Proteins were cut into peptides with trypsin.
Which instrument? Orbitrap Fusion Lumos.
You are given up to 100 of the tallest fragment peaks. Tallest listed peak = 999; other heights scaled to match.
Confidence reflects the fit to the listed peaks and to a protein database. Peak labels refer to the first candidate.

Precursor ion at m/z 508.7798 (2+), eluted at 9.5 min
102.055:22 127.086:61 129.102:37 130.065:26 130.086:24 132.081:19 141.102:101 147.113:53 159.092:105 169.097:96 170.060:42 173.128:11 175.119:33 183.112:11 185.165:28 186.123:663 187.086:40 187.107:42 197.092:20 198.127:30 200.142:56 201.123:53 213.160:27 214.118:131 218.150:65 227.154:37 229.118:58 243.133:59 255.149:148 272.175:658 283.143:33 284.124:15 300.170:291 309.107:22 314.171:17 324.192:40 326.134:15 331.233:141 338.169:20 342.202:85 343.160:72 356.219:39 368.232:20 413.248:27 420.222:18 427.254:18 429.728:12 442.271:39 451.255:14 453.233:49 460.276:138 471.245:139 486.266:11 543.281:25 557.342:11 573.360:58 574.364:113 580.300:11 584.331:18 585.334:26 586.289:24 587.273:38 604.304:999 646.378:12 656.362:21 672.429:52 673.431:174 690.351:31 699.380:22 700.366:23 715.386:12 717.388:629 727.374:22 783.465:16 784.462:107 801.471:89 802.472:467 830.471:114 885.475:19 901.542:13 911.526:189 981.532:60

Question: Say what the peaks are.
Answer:
175.119: y1
420.222: y4
604.304: y6
717.388: y7
830.471: y8
300.170: b2
586.289: y6-H2O
587.273: y6-NH3
699.380: y7-H2O
700.366: y7-NH3
272.175: a2
159.092: imm(W)

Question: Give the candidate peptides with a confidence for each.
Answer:
  WILPSSSAR (0.99)